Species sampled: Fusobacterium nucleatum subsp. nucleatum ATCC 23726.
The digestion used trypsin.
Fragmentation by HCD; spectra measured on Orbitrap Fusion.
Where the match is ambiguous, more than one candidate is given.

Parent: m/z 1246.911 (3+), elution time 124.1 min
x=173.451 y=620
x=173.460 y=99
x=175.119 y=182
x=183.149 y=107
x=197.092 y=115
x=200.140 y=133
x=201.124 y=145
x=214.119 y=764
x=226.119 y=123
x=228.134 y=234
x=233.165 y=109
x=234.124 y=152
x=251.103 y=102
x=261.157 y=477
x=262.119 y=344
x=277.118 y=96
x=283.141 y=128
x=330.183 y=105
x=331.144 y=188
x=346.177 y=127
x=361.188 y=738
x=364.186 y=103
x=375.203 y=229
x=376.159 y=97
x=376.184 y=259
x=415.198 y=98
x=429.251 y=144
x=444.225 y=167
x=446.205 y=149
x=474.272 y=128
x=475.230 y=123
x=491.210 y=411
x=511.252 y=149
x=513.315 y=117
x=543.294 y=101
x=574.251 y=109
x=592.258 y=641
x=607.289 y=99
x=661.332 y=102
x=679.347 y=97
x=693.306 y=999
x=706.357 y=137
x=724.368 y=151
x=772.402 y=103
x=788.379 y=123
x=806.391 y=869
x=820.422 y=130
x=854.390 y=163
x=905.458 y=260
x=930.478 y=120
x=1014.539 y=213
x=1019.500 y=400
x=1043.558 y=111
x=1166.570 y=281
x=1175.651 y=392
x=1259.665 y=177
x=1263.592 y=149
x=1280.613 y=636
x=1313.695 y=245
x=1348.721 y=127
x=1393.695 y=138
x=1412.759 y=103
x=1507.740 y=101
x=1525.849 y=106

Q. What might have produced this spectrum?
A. VNFLSYINSDQNNTETDFENINFNVLTTDDNK
Estimated probability: 90%
Other contenders: VNFLSYINSNQNNTETDFENINFNVLTTDDNK at M+1 10%
The fragments do not clearly separate these candidates.

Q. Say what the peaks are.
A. y6 693.306, y7 806.391, b2 214.119, b3 361.188, y5 592.258, y11 1280.613, y2 261.157, y4 491.210, y9 1019.500, int NF 262.119, y10 1166.570, y8 905.458, y3 376.184, int IN 228.134, int NFL 375.203, y8-H2O++ 444.225, int NF-CO 234.124, b6 724.368, int FLSY 511.252, b11-H2O 1263.592, int LS 201.124, y12 1393.695, b6-H2O 706.357, int IN-CO 200.140, b7-NH3 820.422, b4 474.272, int LSY-H2O 346.177, y7-H2O 788.379, int NFNV 475.230, b2-NH3 197.092, y5-H2O 574.251, int LSY 364.186, int SY 251.103, y13 1507.740, b5-H2O 543.294, int NFN 376.159, int FE 277.118

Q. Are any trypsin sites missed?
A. Count: 0.

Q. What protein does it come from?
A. Enhanced serine sensitivity protein SseB (C7Y58_09795, A0ABM6TSM4), residues 40 to 71; the same sequence is also encoded elsewhere (other genes: 1).

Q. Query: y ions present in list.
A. y2, y3, y4, y5, y6, y7, y8, y9, y10, y11, y12 and y13.